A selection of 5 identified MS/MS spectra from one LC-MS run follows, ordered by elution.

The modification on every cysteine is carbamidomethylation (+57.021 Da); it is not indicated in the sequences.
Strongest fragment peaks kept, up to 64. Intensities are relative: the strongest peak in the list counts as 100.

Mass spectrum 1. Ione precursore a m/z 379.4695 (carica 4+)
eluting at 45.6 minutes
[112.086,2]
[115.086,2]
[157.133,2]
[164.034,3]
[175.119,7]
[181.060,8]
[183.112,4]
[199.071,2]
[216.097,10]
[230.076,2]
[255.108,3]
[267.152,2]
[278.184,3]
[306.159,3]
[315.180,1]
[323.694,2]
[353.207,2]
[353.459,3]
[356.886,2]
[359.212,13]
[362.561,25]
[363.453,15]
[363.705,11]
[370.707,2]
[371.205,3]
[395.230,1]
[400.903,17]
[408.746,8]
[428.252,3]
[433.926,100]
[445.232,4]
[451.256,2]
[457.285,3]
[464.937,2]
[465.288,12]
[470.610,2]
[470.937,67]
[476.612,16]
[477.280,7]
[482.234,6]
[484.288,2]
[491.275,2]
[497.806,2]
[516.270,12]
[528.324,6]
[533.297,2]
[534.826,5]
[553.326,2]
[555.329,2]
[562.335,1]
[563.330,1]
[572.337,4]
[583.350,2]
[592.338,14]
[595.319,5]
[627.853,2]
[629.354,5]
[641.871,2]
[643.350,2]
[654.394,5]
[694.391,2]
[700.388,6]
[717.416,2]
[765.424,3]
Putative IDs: {"SQVDRLVALARMR": "very strong"}
Fragment ions: 433.926 (y11(3+)); 362.561 (y9(3+)); 400.903 (y10(3+)); 476.612 (y12(3+)); 592.338 (y10-NH3(2+)); 359.212 (y6(2+)); 516.270 (y4-NH3); 465.288 (y8(2+)); 216.097 (b2); 408.746 (y7(2+)); 175.119 (y1); 700.388 (y6-NH3); 629.354 (y5-NH3); 534.826 (y9-NH3(2+)); 445.232 (y3-NH3); 306.159 (y2); 371.205 (int. VDR); 484.288 (int. VDRL); 199.071 (b2-NH3); 112.086 (Imm-R-NH3); 533.297 (y4); 717.416 (y6); 641.871 (y11-NH3(2+)); 323.694 (y5(2+)); 267.152 (y4(2+)); 315.180 (y5-NH3(2+))

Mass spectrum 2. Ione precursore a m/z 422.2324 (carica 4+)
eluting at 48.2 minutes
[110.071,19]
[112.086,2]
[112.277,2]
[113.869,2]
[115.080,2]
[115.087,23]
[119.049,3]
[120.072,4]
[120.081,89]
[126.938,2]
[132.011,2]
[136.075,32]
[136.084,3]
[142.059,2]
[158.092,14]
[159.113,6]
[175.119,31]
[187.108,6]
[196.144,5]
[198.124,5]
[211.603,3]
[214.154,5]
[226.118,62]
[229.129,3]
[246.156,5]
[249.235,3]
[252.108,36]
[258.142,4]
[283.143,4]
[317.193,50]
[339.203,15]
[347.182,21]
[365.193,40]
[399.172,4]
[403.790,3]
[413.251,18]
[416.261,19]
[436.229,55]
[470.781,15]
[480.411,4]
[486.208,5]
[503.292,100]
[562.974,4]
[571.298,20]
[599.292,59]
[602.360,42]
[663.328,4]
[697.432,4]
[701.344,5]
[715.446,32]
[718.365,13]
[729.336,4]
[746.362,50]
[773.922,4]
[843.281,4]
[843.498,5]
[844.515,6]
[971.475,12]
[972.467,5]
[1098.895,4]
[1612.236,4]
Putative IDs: {"HNIAYFPQIVSVAAR": "very strong"}
Fragment ions: 503.292 (y5); 120.081 (Imm-F); 226.118 (int. PQ); 599.292 (b5); 436.229 (b4); 746.362 (b6); 317.193 (y3); 602.360 (y6); 365.193 (b3); 252.108 (b2); 715.446 (y7); 136.075 (Imm-Y); 175.119 (y1); 347.182 (b3-H2O); 571.298 (a5); 416.261 (y4); 110.071 (Imm-H); 413.251 (y8-H2O(2+)); 339.203 (int. PQI); 470.781 (y9(2+)); 158.092 (y1-NH3); 718.365 (a6); 971.475 (b8); 159.113 (int. VS-CO); 187.108 (int. VS); 246.156 (y2); 198.124 (int. PQ-CO); 843.498 (y8); 697.432 (y7-H2O); 729.336 (b6-NH3); 258.142 (int. SVA); 229.129 (y2-NH3); 112.086 (Imm-R-NH3)

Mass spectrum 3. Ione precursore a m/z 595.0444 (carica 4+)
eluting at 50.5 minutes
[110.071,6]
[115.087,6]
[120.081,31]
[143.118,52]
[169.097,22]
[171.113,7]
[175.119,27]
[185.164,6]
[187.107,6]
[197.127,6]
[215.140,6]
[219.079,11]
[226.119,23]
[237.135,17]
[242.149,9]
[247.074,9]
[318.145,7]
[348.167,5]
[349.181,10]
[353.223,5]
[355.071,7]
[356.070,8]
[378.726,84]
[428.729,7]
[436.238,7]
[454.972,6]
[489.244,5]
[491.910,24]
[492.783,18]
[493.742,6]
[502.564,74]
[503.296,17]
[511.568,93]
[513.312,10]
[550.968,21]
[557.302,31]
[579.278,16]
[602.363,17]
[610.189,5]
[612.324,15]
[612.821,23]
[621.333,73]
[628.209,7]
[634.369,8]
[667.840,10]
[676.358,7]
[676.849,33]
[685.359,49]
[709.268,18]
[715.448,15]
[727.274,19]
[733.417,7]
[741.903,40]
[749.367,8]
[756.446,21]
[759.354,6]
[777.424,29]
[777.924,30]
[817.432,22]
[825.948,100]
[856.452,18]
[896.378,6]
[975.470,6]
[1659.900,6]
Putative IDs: {"TCFSMVPALQQELDSRPQLR isolated at M+1": "strong"}
Fragment ions: 825.948 (y14(2+)); 378.726 (y6(2+)); 621.333 (y10(2+)); 685.359 (y11(2+)); 741.903 (y12(2+)); 676.849 (y11-NH3(2+)); 557.302 (y9(2+)); 120.081 (Imm-F); 777.924 (y13(2+) 13C); 777.424 (y13(2+)); 175.119 (y1); 226.119 (int. PQ); 612.821 (y10-NH3(2+)); 169.097 (int. PA); 817.432 (y14-NH3(2+)); 550.968 (y14(3+)); 756.446 (y6); 492.783 (y8(2+)); 612.324 (y10-H2O(2+)); 219.079 (int. SM); 513.312 (y4); 242.149 (int. LQ); 676.358 (y11-H2O(2+)); 436.238 (y7(2+)); 318.145 (int. SMV); 197.127 (int. VP)

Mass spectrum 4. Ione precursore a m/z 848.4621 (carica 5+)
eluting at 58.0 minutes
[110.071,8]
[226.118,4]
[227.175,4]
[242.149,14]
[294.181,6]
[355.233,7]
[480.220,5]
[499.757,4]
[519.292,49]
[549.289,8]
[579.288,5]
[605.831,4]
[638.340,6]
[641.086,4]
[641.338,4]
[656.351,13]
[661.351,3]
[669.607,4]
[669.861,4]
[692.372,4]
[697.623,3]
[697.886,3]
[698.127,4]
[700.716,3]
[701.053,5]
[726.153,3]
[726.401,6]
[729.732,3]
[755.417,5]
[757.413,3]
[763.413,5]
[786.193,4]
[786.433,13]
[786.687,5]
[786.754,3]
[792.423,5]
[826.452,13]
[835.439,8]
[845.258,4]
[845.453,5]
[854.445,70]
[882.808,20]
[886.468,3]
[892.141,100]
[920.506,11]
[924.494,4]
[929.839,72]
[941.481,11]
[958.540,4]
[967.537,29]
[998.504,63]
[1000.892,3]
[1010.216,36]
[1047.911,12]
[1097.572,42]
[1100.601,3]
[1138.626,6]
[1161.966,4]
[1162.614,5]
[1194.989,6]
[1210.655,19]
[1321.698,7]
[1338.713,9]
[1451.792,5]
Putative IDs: {"SQVDRLVALARMRQSGAFLSTSEGLILQLVGDAVHPQFK": "very strong"}
Fragment ions: 892.141 (b25(3+)); 929.839 (b26(3+)); 854.445 (b24(3+)); 998.504 (y9); 519.292 (y4); 1097.572 (y10); 1010.216 (b28(3+)); 967.537 (b27(3+)); 1210.655 (y11); 242.149 (int. LQ); 826.452 (y7); 656.351 (y5); 1047.911 (b29(3+)); 920.506 (b17(2+)); 941.481 (y8); 1338.713 (y12); 835.439 (b23(3+)); 110.071 (Imm-H); 549.289 (y10(2+)); 1321.698 (y12-NH3); 355.233 (int. ILQ); 1194.989 (b34(3+)); 726.401 (y13(2+)); 294.181 (y2); 792.423 (b22(3+)); 763.413 (b21(3+)); 755.417 (y6); 701.053 (b19(3+) 13C); 1451.792 (y13); 499.757 (y9(2+)); 605.831 (y11(2+)); 669.861 (y12(2+)); 226.118 (int. PQ); 1161.966 (b33(3+)); 227.175 (int. LI); 661.351 (y12-NH3(2+)); 700.716 (b19(3+)); 729.732 (b20(3+))

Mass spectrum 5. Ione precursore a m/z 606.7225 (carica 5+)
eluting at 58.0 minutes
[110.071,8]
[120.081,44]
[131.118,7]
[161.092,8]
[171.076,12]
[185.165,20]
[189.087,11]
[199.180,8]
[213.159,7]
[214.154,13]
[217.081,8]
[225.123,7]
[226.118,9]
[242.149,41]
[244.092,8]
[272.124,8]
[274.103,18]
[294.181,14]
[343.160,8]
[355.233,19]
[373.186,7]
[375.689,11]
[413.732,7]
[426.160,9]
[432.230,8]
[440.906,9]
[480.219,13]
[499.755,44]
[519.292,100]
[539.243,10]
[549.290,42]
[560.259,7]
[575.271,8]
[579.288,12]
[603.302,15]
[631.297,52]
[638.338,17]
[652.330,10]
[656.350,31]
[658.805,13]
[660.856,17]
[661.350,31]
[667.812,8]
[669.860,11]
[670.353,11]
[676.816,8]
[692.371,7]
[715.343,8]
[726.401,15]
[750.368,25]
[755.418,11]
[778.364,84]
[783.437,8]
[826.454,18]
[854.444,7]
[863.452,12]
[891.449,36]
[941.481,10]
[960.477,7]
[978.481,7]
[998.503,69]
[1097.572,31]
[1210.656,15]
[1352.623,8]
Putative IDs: {"MRQSGAFLSTSEGLILQLVGDAVHPQFK": "very strong"}
Fragment ions: 519.292 (y4); 778.364 (b7); 998.503 (y9); 631.297 (b6); 499.755 (y9(2+)); 120.081 (Imm-F); 549.290 (y10(2+)); 242.149 (int. LQ); 891.449 (b8); 661.350 (y12-NH3(2+)); 656.350 (y5); 1097.572 (y10); 750.368 (a7); 185.165 (int. LV-CO); 355.233 (int. ILQ); 826.454 (y7); 274.103 (int. SEG); 660.856 (y12-H2O(2+)); 1210.656 (y11); 603.302 (a6); 726.401 (y13(2+)); 294.181 (y2); 214.154 (int. LQ-CO); 863.452 (a8); 171.076 (int. ST-H2O); 755.418 (y6); 669.860 (y12(2+)); 189.087 (int. ST); 941.481 (y8); 226.118 (int. PQ); 244.092 (int. GDA); 217.081 (int. SE); 343.160 (int. VGDA); 161.092 (int. ST-CO); 272.124 (b5-NH3(2+)); 676.816 (b13(2+)); 1352.623 (b13); 110.071 (Imm-H); 667.812 (b13-H2O(2+)); 575.271 (b11-NH3(2+)); 978.481 (b9); 560.259 (b5); 213.159 (int. LV); 413.732 (y7(2+)); 373.186 (int. PQF); 960.477 (b9-H2O)

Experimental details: The material is from Homo sapiens. Digestion of the proteins employed trypsin. MS2 fragmentation method: HCD.